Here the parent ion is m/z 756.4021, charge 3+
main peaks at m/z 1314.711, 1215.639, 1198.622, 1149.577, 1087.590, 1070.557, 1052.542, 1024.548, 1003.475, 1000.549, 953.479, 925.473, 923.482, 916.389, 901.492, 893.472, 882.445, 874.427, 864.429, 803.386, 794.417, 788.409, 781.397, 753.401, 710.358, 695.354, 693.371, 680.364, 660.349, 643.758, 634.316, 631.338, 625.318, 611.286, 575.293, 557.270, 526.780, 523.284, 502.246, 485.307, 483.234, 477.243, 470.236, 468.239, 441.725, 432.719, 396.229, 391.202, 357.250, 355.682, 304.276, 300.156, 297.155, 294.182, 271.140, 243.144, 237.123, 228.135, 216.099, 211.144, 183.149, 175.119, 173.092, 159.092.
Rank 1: RNPDAGVATAVQSVIQHQTFK (very high)
PTMs: none; Molecular formula: C98H159N31O31; Calculated monoisotopic mass: 2266.1818 Da; Mass error: +1.2 ppm; Matched intensity: 59%; Bond coverage: 14 of 20; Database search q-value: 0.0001; Protein match: Putative anonymous antigen-1 (TGGT1_312630, S7W1P0); Neutral mass: 2266.184 Da; Residues whose order the peaks leave open: R1-D4, A5-G6, Q18-T19, F20-K21
Fragment annotation: y2 294.18, y4 523.28, y5 660.35, y6 788.41, y7 901.49, y8 1000.55, y9 1087.59, y10 1215.64, y11 1314.71, y12++ 693.37, b4 483.23, b6 611.29, b7 710.36, b7++ 355.68, b8 781.40, b8++ 391.20, b9 882.45, b9++ 441.73, b10 953.48, b10++ 477.24, b11 1052.54, b11++ 526.78, b13++ 634.32, y9-NH3 1070.56, y10-NH3 1198.62, b9-H2O 864.43, b9-H2O++ 432.72, b10-H2O++ 468.24, b13-H2O++ 625.32, a8 753.40, a11 1024.55, internal-AT 173.09, internal-QS 216.10, internal-VQ 228.14

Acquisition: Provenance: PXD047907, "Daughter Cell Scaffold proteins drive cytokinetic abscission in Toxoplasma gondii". Derived from Toxoplasma gondii GT1. Recorded for this sample: material: tachyzoites. Proteolysis was carried out with trypsin. Acquisition instrument: Q Exactive.